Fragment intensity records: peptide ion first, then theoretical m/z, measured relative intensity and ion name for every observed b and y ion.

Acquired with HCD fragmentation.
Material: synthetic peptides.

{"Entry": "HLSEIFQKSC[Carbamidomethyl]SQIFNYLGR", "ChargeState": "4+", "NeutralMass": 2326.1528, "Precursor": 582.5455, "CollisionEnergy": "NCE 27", "mz_values": [882.483, 855.436, 853.422, 779.888, 769.399, 727.377, 723.346, 659.316, 629.306, 622.331, 615.800, 607.298, 580.309, 508.288, 467.225, 439.880, 385.203, 345.224, 338.182, 251.150, 232.140, 175.119], "intensity_values": [18, 23, 5, 18, 92, 15, 47, 13, 27, 100, 7, 4, 50, 36, 19, 5, 8, 26, 4, 17, 16, 9], "ion": ["y7", "b7", "b14(2+)", "b13(2+)", "y6", "b6", "b12(2+)", "b11(2+)", "y10(2+)", "y5", "b10(2+)", "b15(3+)", "b5", "y4", "b4", "b11(3+)", "y6(2+)", "y3", "b3", "b2", "y2", "y1"]}

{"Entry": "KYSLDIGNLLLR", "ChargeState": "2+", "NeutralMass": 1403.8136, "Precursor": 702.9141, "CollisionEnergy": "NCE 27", "mz_values": [1276.726, 1230.709, 1117.625, 1113.663, 1026.631, 1004.541, 913.547, 891.457, 798.520, 777.414, 720.393, 685.436, 638.867, 628.414, 607.309, 514.371, 513.819, 502.774, 492.282, 401.287, 379.198, 292.166, 288.203, 175.119], "intensity_values": [55, 5, 5, 100, 22, 4, 52, 2, 58, 3, 19, 79, 6, 8, 32, 5, 1, 1, 15, 8, 12, 41, 8, 21], "ion": ["y11", "b11", "b10", "y10", "y9", "b9", "y8", "b8", "y7", "b7", "b6", "y6", "y11(2+)", "y5", "b5", "y4", "y9(2+)", "b9(2+)", "b4", "y3", "b3", "b2", "y2", "y1"]}

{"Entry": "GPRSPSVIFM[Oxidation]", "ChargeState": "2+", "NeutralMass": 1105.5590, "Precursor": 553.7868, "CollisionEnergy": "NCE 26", "mz_values": [941.520, 796.391, 794.452, 709.359, 681.368, 612.306, 582.299, 525.276, 525.274, 495.267, 471.264, 426.206, 397.730, 341.188, 313.122, 311.183, 166.053], "intensity_values": [39, 1, 100, 1, 30, 1, 2, 1, 1, 1, 7, 10, 8, 2, 84, 1, 39], "ion": ["b9", "y7", "b8", "y6", "b7", "y5", "b6", "y9(2+)", "y4", "b5", "b9(2+)", "y3", "b8(2+)", "b7(2+)", "y2", "b3", "y1"]}

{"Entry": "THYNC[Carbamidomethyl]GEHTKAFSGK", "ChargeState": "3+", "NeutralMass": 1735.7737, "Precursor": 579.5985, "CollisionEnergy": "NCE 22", "mz_values": [795.841, 749.841, 668.309, 637.367, 611.288, 550.714, 500.191, 438.240, 438.235, 402.177, 239.114], "intensity_values": [3, 100, 14, 2, 3, 2, 3, 5, 5, 5, 36], "ion": ["b14(2+)", "y13(2+)", "y12(2+)", "y6", "y11(2+)", "b9(2+)", "b8(2+)", "y8(2+)", "y4", "b3", "b2"]}

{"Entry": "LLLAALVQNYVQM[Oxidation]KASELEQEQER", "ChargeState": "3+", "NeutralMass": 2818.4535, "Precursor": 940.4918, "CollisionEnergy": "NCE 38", "mz_values": [1720.817, 1621.749, 1493.690, 1346.655, 1218.560, 1147.523, 1113.029, 1063.495, 1060.491, 999.465, 942.444, 931.448, 860.912, 818.364, 811.378, 747.349, 689.321, 673.831, 595.418, 561.263, 482.334, 432.220, 411.297, 340.259, 304.162, 227.175, 175.119], "intensity_values": [2, 5, 5, 22, 43, 36, 3, 4, 11, 3, 1, 23, 2, 20, 2, 1, 25, 7, 5, 12, 22, 15, 14, 23, 6, 100, 18], "ion": ["y14", "y13", "y12", "y11", "y10", "y9", "y18(2+)", "y17(2+)", "y8", "y16(2+)", "y15(2+)", "y7", "y14(2+)", "y6", "y13(2+)", "y12(2+)", "y5", "y11(2+)", "b6", "y4", "b5", "y3", "b4", "b3", "y2", "b2", "y1"]}

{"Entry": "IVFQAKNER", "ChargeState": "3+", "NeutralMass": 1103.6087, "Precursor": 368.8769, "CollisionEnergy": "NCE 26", "mz_values": [892.464, 745.395, 617.337, 546.299, 496.270, 446.735, 418.204, 373.201, 309.172, 304.162, 213.160, 175.119], "intensity_values": [4, 34, 77, 20, 58, 100, 12, 14, 3, 3, 7, 7], "ion": ["y7", "y6", "y5", "y4", "y8(2+)", "y7(2+)", "y3", "y6(2+)", "y5(2+)", "y2", "b2", "y1"]}